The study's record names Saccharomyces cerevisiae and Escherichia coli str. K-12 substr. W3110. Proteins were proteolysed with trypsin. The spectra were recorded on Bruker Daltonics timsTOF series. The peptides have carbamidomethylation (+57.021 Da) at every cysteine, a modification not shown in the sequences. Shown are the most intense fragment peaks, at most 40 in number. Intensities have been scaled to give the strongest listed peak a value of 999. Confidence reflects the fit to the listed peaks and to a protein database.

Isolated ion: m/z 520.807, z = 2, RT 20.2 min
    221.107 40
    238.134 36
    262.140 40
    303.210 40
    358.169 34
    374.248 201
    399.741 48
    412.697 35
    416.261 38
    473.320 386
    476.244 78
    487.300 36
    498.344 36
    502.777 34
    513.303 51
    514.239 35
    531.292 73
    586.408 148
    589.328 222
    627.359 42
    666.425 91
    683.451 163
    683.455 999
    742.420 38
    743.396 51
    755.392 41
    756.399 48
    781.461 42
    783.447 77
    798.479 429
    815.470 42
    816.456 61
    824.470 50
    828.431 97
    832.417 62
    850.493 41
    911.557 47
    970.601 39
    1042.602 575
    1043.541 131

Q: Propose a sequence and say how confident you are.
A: ELDPIVAKR (confidence 99%)

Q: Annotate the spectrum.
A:
  303.210 y2
  374.248 y3
  399.741 y7^2+
  473.320 y4
  586.408 y5
  666.425 y6-17
  683.455 y6
  781.461 y7-17
  798.479 y7
  911.557 y8

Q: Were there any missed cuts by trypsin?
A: 1 skipped, after K8.